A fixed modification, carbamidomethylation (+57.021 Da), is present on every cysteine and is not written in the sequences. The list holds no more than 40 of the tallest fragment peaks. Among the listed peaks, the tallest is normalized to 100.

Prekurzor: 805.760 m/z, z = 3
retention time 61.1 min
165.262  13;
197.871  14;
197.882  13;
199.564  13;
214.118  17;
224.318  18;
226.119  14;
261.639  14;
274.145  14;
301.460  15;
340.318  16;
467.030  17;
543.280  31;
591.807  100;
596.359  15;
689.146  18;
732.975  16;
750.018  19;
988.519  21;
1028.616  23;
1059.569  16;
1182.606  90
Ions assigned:
y8: 988.519
y9++: 543.280
y10: 1182.606
y10++: 591.807
Suggested sequence: GVQNALSFIGFVPPDENDLVKR (prob. 60%)
Measured neutral mass: 2414.258 Da

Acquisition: Species: Mycolicibacterium smegmatis. Sample details: material: cells; genotype: wild type (untagged); time: stationary phase (24 h); medium: Middlebrook 7H9 with 0.2% glycerol and 0.05% Tween 80; extract: anti-FLAG immunoprecipitation eluate. Digest: trypsin. Instrument = Orbitrap Fusion Lumos; fragmentation = HCD.